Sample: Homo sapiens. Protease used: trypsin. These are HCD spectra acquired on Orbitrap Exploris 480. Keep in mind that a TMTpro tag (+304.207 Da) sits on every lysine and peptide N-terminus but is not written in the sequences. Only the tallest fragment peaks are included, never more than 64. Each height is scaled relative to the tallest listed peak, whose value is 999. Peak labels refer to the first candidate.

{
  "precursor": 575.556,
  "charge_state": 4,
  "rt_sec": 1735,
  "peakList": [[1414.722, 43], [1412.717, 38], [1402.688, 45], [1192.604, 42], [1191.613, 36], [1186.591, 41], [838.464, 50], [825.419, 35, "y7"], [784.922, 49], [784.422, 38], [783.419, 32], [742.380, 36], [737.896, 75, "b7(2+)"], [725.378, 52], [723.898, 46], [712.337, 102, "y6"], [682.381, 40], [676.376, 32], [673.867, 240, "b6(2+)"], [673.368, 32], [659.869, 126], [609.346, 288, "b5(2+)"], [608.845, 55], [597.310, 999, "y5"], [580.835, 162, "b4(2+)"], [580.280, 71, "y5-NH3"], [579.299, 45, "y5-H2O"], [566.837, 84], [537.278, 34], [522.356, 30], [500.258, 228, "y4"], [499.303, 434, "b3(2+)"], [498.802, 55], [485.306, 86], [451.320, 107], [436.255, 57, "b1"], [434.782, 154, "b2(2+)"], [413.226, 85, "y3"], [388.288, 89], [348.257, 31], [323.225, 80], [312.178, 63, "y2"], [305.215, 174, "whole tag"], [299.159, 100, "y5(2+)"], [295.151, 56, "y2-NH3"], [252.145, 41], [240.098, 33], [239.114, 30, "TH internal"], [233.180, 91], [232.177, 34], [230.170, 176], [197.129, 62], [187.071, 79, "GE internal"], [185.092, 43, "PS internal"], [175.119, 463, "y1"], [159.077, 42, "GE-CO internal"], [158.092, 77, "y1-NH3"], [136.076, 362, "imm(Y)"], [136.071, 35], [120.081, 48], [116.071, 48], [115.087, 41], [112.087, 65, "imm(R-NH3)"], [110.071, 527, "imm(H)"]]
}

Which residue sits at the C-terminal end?
The residue is arginine (R).

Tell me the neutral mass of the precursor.
That works out to 2298.195 Da: (m/z − 1.00728) × 4.

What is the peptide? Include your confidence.
MKEYGEQIDPSTHR
ID confidence: very strong

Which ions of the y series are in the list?
y1, y2, y3, y4, y5, y6 and y7.

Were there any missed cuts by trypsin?
The enzyme failed to cut after K2, giving a count of 1.

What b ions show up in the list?
b1, b2, b3, b4, b5, b6 and b7.

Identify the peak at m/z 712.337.
Identity of m/z 712.337: y6 - the last 6 residues (DPSTHR), charge 1+.